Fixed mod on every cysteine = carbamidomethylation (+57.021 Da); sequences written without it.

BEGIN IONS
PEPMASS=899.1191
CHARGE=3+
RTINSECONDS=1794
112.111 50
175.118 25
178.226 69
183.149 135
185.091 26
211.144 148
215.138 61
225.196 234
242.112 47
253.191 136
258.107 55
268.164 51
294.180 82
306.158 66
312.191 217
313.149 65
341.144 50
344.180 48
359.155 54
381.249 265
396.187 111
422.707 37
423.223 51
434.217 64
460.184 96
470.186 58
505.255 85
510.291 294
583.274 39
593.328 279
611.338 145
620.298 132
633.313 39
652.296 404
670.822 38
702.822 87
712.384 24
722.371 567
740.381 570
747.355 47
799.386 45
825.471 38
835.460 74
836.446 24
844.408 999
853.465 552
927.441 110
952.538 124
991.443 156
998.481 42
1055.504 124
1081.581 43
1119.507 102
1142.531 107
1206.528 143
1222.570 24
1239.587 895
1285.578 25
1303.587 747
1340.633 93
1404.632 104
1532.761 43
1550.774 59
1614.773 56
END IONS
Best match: [+26.0157]-LLQETELVEPLTPSGAM[+15.9949]PNQAQMR, probability 0.90
PTMs: an acetaldehyde adduct on the N-terminus and oxidation on M17 | Bond coverage: 20 of 23 | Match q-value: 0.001 | Species: Homo sapiens | Measured neutral mass: 2694.335 Da | Residues the ladder does not order: L1-L2, P10-L11, G15-A16
Identified fragments: y1 175.118, y2 306.158, y3 434.217, y4 505.255, y5 633.313, y6 747.355, y7 844.408, y7^2 422.707, y8 991.443, y10 1119.507, y11 1206.528, y12 1303.587, y12^2 652.296, y13 1404.632, y13^2 702.822, y15 1614.773, b2 253.191, b3 381.249, b4 510.291, b5 611.338, b6 740.381, b7 853.465, b8 952.538, b9 1081.581, y8-CH4SO 927.441, y9-CH4SO 998.481, y10-CH4SO 1055.504, y11-CH4SO 1142.531, y12-CH4SO 1239.587, y12-H2O 1285.578, y12-CH4SO^2 620.298, y13-CH4SO 1340.633, y13-CH4SO^2 670.822, y15-CH4SO 1550.774, b5-H2O 593.328, b6-H2O 722.371, b7-H2O 835.460, b7-NH3 836.446, a1 112.111, a2 225.196, a6 712.384, a7 825.471, internal PL-CO 183.149, internal PS 185.091, internal PL 211.144, internal LT 215.138, internal PSG 242.112, internal QE 258.107, internal PLT-H2O 294.180, internal PLT 312.191, internal PSGA 313.149, internal QET-H2O 341.144, internal TEL 344.180, internal QET 359.155, internal PSGAM[+15.9949] 460.184

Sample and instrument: The sample was prepared from Homo sapiens. Sample details: material: ErbB2 immunoprecipitate, gel band. For digestion, trypsin was used. MS/MS on Orbitrap Fusion, fragmentation by HCD.